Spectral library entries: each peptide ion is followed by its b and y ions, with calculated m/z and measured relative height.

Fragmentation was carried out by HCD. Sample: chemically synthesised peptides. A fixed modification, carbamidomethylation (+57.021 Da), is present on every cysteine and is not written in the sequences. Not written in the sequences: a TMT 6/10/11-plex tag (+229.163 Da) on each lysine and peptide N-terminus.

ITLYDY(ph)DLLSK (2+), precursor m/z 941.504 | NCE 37
- 343.2543 Th / 96 b1
- 376.2757 Th / 100 y1
- 444.3019 Th / 65 b2
- 463.3078 Th / 75 y2
- 557.3860 Th / 46 b3
- 576.3918 Th / 38 y3
- 689.4759 Th / 52 y4
- 720.4493 Th / 15 b4
- 804.5028 Th / 10 y5
- 835.4763 Th / 44 b5
- 1047.5325 Th / 21 y6
- 1162.5594 Th / 12 y7
- 1193.5328 Th / 28 b7
- 1306.6169 Th / 13 b8
- 1325.6228 Th / 15 y8
- 1419.7010 Th / 9 b9
- 1438.7068 Th / 11 y9
- 1539.7545 Th / 14 y10

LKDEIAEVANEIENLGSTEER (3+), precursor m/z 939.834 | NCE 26
- 175.1190 Th / 9 y1
- 304.1616 Th / 13 y2
- 408.2732 Th / 33 b3²⁺
- 433.2041 Th / 7 y3
- 472.7945 Th / 11 b4²⁺
- 529.3365 Th / 13 b5²⁺
- 534.2518 Th / 9 y4
- 564.8551 Th / 20 b6²⁺
- 621.2839 Th / 16 y5
- 629.3764 Th / 64 b7²⁺
- 678.3053 Th / 53 y6
- 678.9106 Th / 91 b8²⁺
- 695.8259 Th / 4 y12²⁺
- 714.4291 Th / 78 b9²⁺
- 731.3444 Th / 2 y13²⁺
- 771.4506 Th / 38 b10²⁺
- 791.3893 Th / 13 y7
- 815.5391 Th / 2 b3
- 835.9719 Th / 100 b11²⁺
- 892.5139 Th / 60 b12²⁺
- 905.4323 Th / 33 y8
- 957.0352 Th / 42 b13²⁺
- 1014.0567 Th / 31 b14²⁺
- 1034.4749 Th / 49 y9
- 1057.6658 Th / 4 b5
- 1070.5988 Th / 44 b15²⁺
- 1099.1095 Th / 16 b16²⁺
- 1128.7029 Th / 4 b6
- 1142.6255 Th / 4 b17²⁺
- 1147.5590 Th / 31 y10
- 1193.1493 Th / 4 b18²⁺
- 1257.6707 Th / 11 b19²⁺
- 1276.6016 Th / 11 y11
- 1322.1919 Th / 7 b20²⁺
- 1356.8138 Th / 4 b8
- 1390.6445 Th / 22 y12
- 1427.8510 Th / 4 b9
- 1461.6816 Th / 20 y13
- 1560.7500 Th / 7 y14
- 1689.7926 Th / 2 y15

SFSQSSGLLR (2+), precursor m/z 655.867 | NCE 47
- 175.1190 Th / 100 y1
- 288.2030 Th / 8 y2
- 317.2022 Th / 33 b1
- 401.2871 Th / 2 y3
- 458.3085 Th / 6 y4
- 464.2707 Th / 32 b2
- 545.3406 Th / 7 y5
- 551.3027 Th / 36 b3
- 632.3726 Th / 7 y6
- 679.3613 Th / 22 b4
- 760.4312 Th / 3 y7
- 766.3933 Th / 13 b5
- 847.4632 Th / 7 y8
- 853.4253 Th / 10 b6
- 910.4468 Th / 23 b7
- 994.5316 Th / 5 y9
- 1136.6149 Th / 3 b9

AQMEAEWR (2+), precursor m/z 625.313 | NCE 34
- 175.1190 Th / 30 y1
- 301.2073 Th / 16 b1
- 361.1983 Th / 100 y2
- 429.2659 Th / 14 b2
- 490.2408 Th / 2 y3
- 560.3064 Th / 11 b3
- 561.2780 Th / 20 y4
- 689.3490 Th / 33 b4
- 760.3861 Th / 30 b5
- 821.3610 Th / 8 y6
- 889.4287 Th / 85 b6
- 949.4196 Th / 11 y7
- 1075.5081 Th / 8 b7

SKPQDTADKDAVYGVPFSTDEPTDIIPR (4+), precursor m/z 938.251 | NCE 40
- 175.1190 Th / 15 y1
- 272.1717 Th / 39 y2
- 317.2022 Th / 6 b1
- 337.7337 Th / 10 b2²⁺
- 385.2558 Th / 14 y3
- 386.2601 Th / 3 b3²⁺
- 406.2372 Th / 5 y7²⁺
- 450.2894 Th / 4 b4²⁺
- 498.3398 Th / 85 y4
- 507.8029 Th / 47 b5²⁺
- 528.2720 Th / 1 y9²⁺
- 553.6609 Th / 2 b9³⁺
- 558.3267 Th / 6 b6²⁺
- 592.0032 Th / 70 b10³⁺
- 593.8452 Th / 4 b7²⁺
- 613.3668 Th / 12 y5
- 615.6822 Th / 61 b11³⁺
- 648.7050 Th / 47 b12³⁺
- 651.3587 Th / 21 b8²⁺
- 674.4601 Th / 24 b2
- 703.0594 Th / 31 b13³⁺
- 714.4145 Th / 13 y6
- 722.0667 Th / 77 b14³⁺
- 744.3724 Th / 2 y13²⁺
- 755.0894 Th / 11 b15³⁺
- 811.4672 Th / 100 y7
- 829.9877 Th / 7 b9²⁺
- 836.4631 Th / 3 b17³⁺
- 865.4738 Th / 2 b18³⁺
- 887.5012 Th / 70 b10²⁺
- 899.5715 Th / 3 b4
- 923.0197 Th / 44 b11²⁺
- 940.5098 Th / 54 y8
- 972.5539 Th / 39 b12²⁺
- 1014.5984 Th / 26 b5
- 1054.0856 Th / 26 b13²⁺
- 1055.5367 Th / 25 y9
- 1082.5963 Th / 71 b14²⁺
- 1115.6461 Th / 3 b6
- 1122.5834 Th / 2 b25³⁺
- 1132.1305 Th / 20 b15²⁺
- 1156.5845 Th / 20 y10
- 1186.6832 Th / 3 b7
- 1243.6165 Th / 45 y11
- 1301.7102 Th / 15 b8
- 1390.6849 Th / 17 y12
- 1405.7444 Th / 2 b20²⁺
- 1487.7377 Th / 38 y13
- 1643.8275 Th / 3 y15

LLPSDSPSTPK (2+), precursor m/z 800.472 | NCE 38
- 343.2543 Th / 100 b1
- 376.2757 Th / 9 y1
- 456.3383 Th / 54 b2
- 473.3285 Th / 67 y2
- 572.8060 Th / 1 y9²⁺
- 574.3762 Th / 6 y3
- 640.4232 Th / 1 b4
- 661.4082 Th / 2 y4
- 755.4501 Th / 12 b5
- 758.4610 Th / 10 y5
- 842.4821 Th / 3 b6
- 845.4930 Th / 9 y6
- 960.5200 Th / 1 y7
- 1047.5520 Th / 1 y8
- 1127.6146 Th / 2 b9
- 1144.6047 Th / 9 y9
- 1257.6888 Th / 1 y10